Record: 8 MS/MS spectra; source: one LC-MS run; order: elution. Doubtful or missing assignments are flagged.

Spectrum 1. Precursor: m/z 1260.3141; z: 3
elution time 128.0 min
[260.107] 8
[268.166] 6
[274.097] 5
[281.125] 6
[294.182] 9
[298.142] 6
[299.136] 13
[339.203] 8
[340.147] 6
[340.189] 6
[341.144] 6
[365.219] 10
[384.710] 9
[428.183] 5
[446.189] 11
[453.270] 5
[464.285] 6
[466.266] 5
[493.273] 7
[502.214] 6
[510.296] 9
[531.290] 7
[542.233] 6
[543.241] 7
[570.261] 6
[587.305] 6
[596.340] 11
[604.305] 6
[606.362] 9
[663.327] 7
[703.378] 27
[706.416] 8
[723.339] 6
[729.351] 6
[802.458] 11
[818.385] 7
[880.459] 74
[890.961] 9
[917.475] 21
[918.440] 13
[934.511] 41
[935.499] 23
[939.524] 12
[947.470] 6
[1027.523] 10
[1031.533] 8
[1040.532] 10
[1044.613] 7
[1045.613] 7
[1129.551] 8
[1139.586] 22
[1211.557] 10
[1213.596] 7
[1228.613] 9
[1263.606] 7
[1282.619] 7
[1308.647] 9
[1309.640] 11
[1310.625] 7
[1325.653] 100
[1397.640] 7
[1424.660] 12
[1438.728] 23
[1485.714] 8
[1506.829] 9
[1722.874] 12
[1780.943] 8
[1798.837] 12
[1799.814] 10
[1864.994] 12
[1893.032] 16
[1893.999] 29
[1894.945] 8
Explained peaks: 294.182 = y2 +FK | 880.459 = y7 | 1027.523 = y8 +F | 1228.613 = y10 +NS | 1325.653 = y11 +P | 663.327 = y11^2+ | 1438.728 = y12 +L | 939.524 = b8 | 1506.829 = b13 | 1722.874 = b15 +TD | 1893.032 = b17 +GI | 1211.557 = y10-NH3 | 1308.647 = y11-NH3 | 1031.533 = b18-NH3^2+ | 1864.994 = a17 | 281.125 = int(PNS-H2O) | 299.136 = int(PNS) | 340.189 = int(PLE) | 341.144 = int(PEN) | 446.189 = int(WC[Carbamidomethyl]V) | 453.270 = int(PLEL) | 1309.640 = y11-NH3 isotope
Candidate peptides:
* ELIEQIGRPLELDTDGIWC[Carbamidomethyl]VLPNSFPENFVFK with an M+3 precursor | 90%
Theoretical neutral mass: 3774.8967 Da; Explained intensity: 43%; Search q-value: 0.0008

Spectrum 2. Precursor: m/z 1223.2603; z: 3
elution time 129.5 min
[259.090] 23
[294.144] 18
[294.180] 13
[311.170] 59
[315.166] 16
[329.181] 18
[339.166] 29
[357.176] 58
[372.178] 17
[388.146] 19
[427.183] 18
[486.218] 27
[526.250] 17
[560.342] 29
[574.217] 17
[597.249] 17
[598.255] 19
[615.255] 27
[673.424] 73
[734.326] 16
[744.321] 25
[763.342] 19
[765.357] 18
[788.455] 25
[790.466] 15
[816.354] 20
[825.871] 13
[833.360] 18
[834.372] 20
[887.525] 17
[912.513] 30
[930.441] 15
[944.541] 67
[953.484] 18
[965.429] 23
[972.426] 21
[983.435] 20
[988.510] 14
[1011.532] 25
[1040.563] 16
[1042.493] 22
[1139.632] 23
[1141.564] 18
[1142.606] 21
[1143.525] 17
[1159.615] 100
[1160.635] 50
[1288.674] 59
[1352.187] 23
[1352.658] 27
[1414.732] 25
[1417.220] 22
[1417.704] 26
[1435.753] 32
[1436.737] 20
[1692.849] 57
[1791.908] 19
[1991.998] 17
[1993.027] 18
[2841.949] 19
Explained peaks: 560.342 = y5 | 673.424 = y6 +L | 788.455 = y7 +D | 887.525 = y8 +V | 944.541 = y9 +G | 1159.615 = y11 +SQ | 1288.674 = y12 +E | 1435.753 = y13 +F | 1692.849 = y15 +EQ | 1791.908 = y16 +V | 1991.998 = y18 +EA | 1417.220 = y26^2+ | 1141.564 = y31^3+ | 357.176 = b3 +ENI | 486.218 = b4 +E | 615.255 = b5 +E | 833.360 = b7 +FA | 1142.606 = y11-NH3 | 1417.704 = y13-H2O | 339.166 = b3-H2O | 597.249 = b5-H2O | 744.321 = b6-H2O | 816.354 = b7-NH3 | 329.181 = a3 | 259.090 = int(EE) | 315.166 = int(LSN) | 372.178 = int(IEE) | 427.183 = int(PEEA) | 526.250 = int(PEEAV) | 598.255 = b5-H2O isotope
Candidate peptides:
* ENIEEFAMGPEEAVKEAVEQFESQGVDLSNIVK with an M+2 precursor | 90%
Theoretical neutral mass: 3664.7454 Da; Explained intensity: 59%; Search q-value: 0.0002

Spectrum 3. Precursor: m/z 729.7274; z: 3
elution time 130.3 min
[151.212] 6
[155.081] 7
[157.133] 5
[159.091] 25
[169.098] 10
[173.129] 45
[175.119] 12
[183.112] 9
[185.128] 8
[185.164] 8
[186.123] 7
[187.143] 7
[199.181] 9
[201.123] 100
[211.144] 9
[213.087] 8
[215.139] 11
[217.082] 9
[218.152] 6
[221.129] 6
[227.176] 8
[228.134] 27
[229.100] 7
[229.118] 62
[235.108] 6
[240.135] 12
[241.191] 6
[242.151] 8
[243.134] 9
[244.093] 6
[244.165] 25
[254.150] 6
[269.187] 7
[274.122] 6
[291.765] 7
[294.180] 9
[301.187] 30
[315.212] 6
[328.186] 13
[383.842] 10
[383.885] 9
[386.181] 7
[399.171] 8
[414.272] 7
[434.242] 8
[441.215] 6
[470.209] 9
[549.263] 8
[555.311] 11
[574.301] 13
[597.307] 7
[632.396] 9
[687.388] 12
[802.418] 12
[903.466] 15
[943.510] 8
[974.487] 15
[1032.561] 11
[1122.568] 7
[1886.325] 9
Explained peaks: 244.165 = y2 +PK | 301.187 = y3 +G | 414.272 = y4 +L | 574.301 = y5 +C[Carbamidomethyl] | 687.388 = y6 +L | 802.418 = y7 +D | 903.466 = y8 +T | 974.487 = y9 +A | 229.118 = b2 +DL | 328.186 = b3 +V | 555.311 = b5 +QV | 201.123 = a2 | 155.081 = int(GP) | 157.133 = int(LA-CO) | 185.128 = int(LA) | 217.082 = int(TD) | 228.134 = int(VQ) | 274.122 = int(LC[Carbamidomethyl]) | 159.091 = imm W
Candidate peptides:
* DLVQVWSLATVATDLC[Carbamidomethyl]LGPK with an M+1 precursor | 99%
Theoretical neutral mass: 2185.1453 Da; Explained intensity: 52%; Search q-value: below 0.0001

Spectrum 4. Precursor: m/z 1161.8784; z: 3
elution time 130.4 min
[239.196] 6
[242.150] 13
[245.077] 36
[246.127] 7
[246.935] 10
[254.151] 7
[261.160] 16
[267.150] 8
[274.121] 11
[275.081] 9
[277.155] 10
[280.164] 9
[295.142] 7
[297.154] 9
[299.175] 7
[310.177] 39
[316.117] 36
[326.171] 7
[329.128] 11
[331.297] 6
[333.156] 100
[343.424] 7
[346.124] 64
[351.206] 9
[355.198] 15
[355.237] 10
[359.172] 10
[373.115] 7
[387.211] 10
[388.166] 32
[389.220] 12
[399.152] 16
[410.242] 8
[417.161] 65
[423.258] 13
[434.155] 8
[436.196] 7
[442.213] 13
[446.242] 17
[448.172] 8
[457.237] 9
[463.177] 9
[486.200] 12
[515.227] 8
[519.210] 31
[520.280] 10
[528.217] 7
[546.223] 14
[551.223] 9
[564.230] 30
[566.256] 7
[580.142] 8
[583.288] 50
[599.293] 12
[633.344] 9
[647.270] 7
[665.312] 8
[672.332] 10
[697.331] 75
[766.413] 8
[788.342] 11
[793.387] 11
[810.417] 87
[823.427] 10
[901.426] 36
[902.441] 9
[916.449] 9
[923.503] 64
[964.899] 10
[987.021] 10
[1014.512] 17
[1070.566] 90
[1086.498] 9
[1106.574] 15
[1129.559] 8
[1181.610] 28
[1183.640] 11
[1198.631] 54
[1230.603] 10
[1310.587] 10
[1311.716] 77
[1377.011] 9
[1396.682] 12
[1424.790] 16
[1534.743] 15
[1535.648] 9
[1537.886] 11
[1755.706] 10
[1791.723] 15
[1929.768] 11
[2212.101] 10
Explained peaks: 310.177 = y2 +YK | 423.258 = y3 +L | 583.288 = y4 +C[Carbamidomethyl] | 697.331 = y5 +N | 810.417 = y6 +L | 923.503 = y7 +I | 1070.566 = y8 +F | 1198.631 = y9 +Q | 1311.716 = y10 +L | 1424.790 = y11 +L | 1537.886 = y12 +L | 2212.101 = y17 | 1106.574 = y17^2+ | 346.124 = b3 +TDE | 417.161 = b4 +A | 564.230 = b5 +F | 566.256 = y4-NH3 | 793.387 = y6-NH3 | 1181.610 = y9-NH3 | 399.152 = b4-H2O | 546.223 = b5-H2O | 242.150 = int(LQ) | 245.077 = int(DE) | 246.127 = int(C[Carbamidomethyl]L-CO) | 261.160 = int(FI) | 267.150 = int(FF-CO) | 274.121 = int(C[Carbamidomethyl]L) | 275.081 = int(NC[Carbamidomethyl]) | 277.155 = int(LY) | 295.142 = int(FF) | 355.198 = int(PEK) | 388.166 = int(LNC[Carbamidomethyl]) | 389.220 = int(LQF) | 434.155 = int(C[Carbamidomethyl]C[Carbamidomethyl]L) | 515.227 = int(PEKC[Carbamidomethyl]) | 788.342 = int(PEKC[Carbamidomethyl]C[Carbamidomethyl]L)
Candidate peptides:
* TDEAFFDSENDPEKC[Carbamidomethyl]C[Carbamidomethyl]LLLQFILNC[Carbamidomethyl]LYK with an M+1 precursor | 95%
* TDEAFFDSEN[Deamidated]DPEKC[Carbamidomethyl]C[Carbamidomethyl]LLLQFILNC[Carbamidomethyl]LYK | 5%
Either deamidation, or the instrument picked a heavier isotope.
Theoretical neutral mass: 3481.5880 Da; Explained intensity: 60%; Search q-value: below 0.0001

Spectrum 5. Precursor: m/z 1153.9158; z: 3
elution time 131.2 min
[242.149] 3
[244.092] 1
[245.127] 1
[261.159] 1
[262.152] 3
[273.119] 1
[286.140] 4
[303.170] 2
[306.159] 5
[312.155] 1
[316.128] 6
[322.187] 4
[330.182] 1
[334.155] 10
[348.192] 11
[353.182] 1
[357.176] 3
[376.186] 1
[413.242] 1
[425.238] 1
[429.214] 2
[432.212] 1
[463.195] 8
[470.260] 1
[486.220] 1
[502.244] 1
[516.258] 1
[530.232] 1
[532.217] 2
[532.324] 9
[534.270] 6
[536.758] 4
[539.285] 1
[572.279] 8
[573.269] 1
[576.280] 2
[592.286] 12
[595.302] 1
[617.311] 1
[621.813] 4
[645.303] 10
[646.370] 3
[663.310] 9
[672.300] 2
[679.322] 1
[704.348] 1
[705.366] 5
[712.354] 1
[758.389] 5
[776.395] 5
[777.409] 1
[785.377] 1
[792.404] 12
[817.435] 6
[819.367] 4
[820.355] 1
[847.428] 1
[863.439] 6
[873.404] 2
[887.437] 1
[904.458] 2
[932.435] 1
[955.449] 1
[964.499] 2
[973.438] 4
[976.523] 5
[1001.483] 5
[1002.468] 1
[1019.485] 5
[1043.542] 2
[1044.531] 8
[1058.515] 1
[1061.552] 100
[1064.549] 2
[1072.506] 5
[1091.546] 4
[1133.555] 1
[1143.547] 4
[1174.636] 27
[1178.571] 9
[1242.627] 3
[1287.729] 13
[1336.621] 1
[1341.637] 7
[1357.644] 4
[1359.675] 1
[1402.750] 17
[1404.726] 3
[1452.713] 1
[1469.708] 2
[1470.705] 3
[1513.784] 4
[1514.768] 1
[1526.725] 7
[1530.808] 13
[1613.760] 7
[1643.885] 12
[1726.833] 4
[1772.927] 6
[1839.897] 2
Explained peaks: 262.152 = y2 +SR | 592.286 = y5 +GC[Carbamidomethyl]I | 705.366 = y6 +L | 792.404 = y7 +S | 863.439 = y8 +A | 976.523 = y9 +L | 1091.546 = y10 +D | 1178.571 = y11 +S | 1341.637 = y12 +Y | 1469.708 = y13 +Q | 1526.725 = y14 +G | 1613.760 = y15 +S | 1726.833 = y16 +L | 1839.897 = y17 +L | 413.242 = b4 | 573.269 = b5 +C[Carbamidomethyl] | 973.438 = b9 | 1072.506 = b10 +V | 1143.547 = b11 +A | 1242.627 = b12 +V | 1357.644 = b13 +D | 1470.705 = b14 +L | 245.127 = y2-NH3 | 955.449 = b9-H2O | 1452.713 = b14-H2O | 273.119 = int(SGQ) | 286.140 = int(AVD) | 376.186 = int(DLF)
Candidate peptides:
* LALDC[Carbamidomethyl]SGQQVAVDLFLLSGQYSDLASLGC[Carbamidomethyl]ISR with an M+3 precursor | 99%
Theoretical neutral mass: 3455.7065 Da; Explained intensity: 24%; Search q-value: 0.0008

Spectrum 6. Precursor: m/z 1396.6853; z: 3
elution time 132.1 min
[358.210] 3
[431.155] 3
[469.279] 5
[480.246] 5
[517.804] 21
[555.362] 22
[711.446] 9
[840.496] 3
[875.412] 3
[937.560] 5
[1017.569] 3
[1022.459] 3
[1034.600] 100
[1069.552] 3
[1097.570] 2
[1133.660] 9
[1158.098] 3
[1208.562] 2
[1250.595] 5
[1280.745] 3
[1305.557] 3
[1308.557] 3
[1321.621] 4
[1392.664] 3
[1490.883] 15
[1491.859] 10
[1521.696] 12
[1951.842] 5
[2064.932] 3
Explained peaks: 555.362 = y5 | 711.446 = y7 +GV | 840.496 = y8 +E | 937.560 = y9 +P | 469.279 = y9^2+ | 1034.600 = y10 +P | 517.804 = y10^2+ | 1133.660 = y11 +V | 1280.745 = y12 +F | 1490.883 = y14 +PL | 875.412 = b7 | 1022.459 = b8 +F | 1250.595 = b10 +ID | 1321.621 = b11 +A | 1392.664 = b12 +A | 1521.696 = b13 +E | 1951.842 = b16 +WED | 2064.932 = b17 +I | 1017.569 = y10-NH3 | 358.210 = int(PLF) | 431.155 = int(WED) | 480.246 = int(PPEGV)
Candidate peptides:
* YQALFHDFIDAAEWEDIINEC[Carbamidomethyl]DPLFVPPEGVPLGLR with an M+2 precursor | 80%
* YQALFHDFIDAAEWEDIIN[Deamidated]EC[Carbamidomethyl]DPLFVPPEGVPLGLR with an M+1 precursor | 5%
Either deamidation, or the instrument picked a heavier isotope.

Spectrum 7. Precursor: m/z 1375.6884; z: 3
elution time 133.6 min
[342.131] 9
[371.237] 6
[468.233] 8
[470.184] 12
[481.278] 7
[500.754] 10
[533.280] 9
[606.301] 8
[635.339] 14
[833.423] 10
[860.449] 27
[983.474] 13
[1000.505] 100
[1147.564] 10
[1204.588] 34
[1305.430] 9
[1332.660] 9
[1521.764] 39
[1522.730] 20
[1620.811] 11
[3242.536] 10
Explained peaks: 533.280 = y5 | 1000.505 = y9 | 500.754 = y9^2+ | 1147.564 = y10 +F | 1204.588 = y11 +G | 1521.764 = y14 +FGL | 1620.811 = y15 +V | 983.474 = y9-NH3 | 470.184 = int(PAEGD)
Candidate peptides:
* FVNEAVM[Oxidation]C[Carbamidomethyl]LQEGILATPAEGDIGAVFGLGFPPC[Carbamidomethyl]LGGPFR with an M+2 precursor | 55%

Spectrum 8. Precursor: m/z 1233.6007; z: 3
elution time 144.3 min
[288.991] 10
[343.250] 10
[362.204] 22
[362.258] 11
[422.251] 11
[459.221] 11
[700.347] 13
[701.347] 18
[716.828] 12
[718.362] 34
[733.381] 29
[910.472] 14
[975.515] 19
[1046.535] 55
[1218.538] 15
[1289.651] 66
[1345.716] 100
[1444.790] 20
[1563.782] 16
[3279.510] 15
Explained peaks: 362.204 = y4 | 733.381 = y7 +EEL | 975.515 = y9 +EL | 1046.535 = y10 +A | 1289.651 = y13 +GSV | 718.362 = b6 | 700.347 = b6-H2O | 910.472 = b8-H2O | 701.347 = b6-H2O isotope
Candidate peptides:
* YWGTPIPLWVSDDFEEVVC[Carbamidomethyl]IGSVAELEELSGAK with an M+3 precursor | 60%

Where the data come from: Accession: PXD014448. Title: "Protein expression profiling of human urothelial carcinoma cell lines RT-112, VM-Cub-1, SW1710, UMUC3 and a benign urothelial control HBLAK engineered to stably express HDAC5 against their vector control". The sample comes from Homo sapiens. Cells lysed in urea/thiourea/CHAPS buffer, proteins stacked in acrylamide gel, in-gel trypsin digestion; label-free LC-MS on Ultimate 3000 RSLC with 2 h gradient and Q Exactive Plus, data-dependent top10; MaxQuant LFQ. Experimental condition: strain: UM-UC-3; material: cultured cells; genotype: empty vector control; health: urothelial carcinoma; medium: DMEM GlutaMAX with 10% fetal calf serum. Protease for the digest: trypsin. The fragments were produced by HCD.